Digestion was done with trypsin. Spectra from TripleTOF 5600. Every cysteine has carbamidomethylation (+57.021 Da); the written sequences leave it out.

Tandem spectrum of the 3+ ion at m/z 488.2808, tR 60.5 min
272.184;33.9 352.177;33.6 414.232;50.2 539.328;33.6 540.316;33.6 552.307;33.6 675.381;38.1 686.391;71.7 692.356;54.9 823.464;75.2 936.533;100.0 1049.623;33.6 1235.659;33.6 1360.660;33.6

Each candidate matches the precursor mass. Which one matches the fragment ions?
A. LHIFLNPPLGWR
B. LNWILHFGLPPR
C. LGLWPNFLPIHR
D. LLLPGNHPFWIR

B (LNWILHFGLPPR).

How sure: near certain
Fragment matches: 936.533 is y8, 823.464 is y7, 686.391 is y6, 675.381 is y11^2, 539.328 is y5, 1049.623 is y9